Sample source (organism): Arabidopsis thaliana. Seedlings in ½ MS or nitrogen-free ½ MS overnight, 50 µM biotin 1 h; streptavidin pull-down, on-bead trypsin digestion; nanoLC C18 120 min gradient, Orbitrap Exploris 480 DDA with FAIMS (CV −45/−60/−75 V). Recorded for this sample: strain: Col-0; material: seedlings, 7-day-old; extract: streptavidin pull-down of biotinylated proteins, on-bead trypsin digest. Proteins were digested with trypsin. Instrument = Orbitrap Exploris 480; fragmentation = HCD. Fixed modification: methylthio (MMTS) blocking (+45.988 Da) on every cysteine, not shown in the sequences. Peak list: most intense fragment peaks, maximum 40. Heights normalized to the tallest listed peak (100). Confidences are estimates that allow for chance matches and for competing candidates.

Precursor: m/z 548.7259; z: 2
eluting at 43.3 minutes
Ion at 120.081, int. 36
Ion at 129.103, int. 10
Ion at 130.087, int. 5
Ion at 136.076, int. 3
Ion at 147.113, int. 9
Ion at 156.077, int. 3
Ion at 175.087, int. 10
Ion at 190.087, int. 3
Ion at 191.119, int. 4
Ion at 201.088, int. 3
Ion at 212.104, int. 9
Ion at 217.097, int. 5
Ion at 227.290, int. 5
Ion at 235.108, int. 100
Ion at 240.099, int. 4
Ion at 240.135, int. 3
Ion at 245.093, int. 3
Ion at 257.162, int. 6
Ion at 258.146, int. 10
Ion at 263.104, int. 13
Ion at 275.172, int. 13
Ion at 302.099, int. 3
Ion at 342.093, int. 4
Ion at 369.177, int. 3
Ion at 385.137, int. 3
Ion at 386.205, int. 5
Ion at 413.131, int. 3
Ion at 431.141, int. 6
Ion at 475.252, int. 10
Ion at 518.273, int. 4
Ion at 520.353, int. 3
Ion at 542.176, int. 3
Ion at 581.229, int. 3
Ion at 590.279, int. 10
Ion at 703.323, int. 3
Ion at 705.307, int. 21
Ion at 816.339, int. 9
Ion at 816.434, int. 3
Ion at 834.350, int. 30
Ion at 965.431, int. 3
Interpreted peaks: 147.113 = y1; 275.172 = y2; 475.252 = y4; 590.279 = y5; 705.307 = y6; 834.350 = y7; 263.104 = b2; 129.103 = y1-H2O; 130.087 = y1-NH3; 257.162 = y2-H2O; 258.146 = y2-NH3; 386.205 = y3-H2O; 816.339 = y7-H2O; 245.093 = b2-H2O; 235.108 = a2; 201.088 = int. AE; 302.099 = int. DDA; 431.141 = int. EDDA; 120.081 = imm(F)
Proposed peptide: DFEDDAEQK
Assignment confidence: 0.99
Calculated mass: 1095.4356 Da
Share of listed intensity explained: 78%
Cleavages seen: 6 of 8
Measured neutral mass: 1095.437 Da